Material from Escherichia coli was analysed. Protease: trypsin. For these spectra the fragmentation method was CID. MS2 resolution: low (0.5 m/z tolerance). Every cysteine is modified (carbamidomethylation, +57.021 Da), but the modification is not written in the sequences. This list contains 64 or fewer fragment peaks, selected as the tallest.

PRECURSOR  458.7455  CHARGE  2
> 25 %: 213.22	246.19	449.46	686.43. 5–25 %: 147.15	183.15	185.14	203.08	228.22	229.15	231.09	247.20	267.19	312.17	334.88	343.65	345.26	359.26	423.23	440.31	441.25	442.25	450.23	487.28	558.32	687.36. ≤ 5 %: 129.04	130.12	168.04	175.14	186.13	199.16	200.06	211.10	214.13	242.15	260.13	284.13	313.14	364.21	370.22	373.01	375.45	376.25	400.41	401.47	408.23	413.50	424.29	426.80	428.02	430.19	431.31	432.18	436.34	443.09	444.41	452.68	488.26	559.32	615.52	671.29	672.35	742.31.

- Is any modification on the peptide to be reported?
  None to report.

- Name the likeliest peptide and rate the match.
  #1 TEQAQLAR - almost certain

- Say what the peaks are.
  y1 175.14
y2 246.19
y4 487.28
y6 686.43
b2 231.09
b4 430.19
b7 742.31
y2-H2O 228.22
b2-H2O 213.22
a2 203.08
y3 or b3 359.26
y5 or b5 558.32
y4 M+1 488.26
y6 M+1 687.36

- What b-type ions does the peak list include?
  b2, b4 and b7.

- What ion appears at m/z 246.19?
  Peak m/z 246.19 -> y2: the last 2 residues (AR), charge 1+.

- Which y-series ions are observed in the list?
  y1, y2, y4 and y6.

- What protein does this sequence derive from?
  Soluble lytic murein transglycosylase (slt, P0AGC4), residues 441 to 448.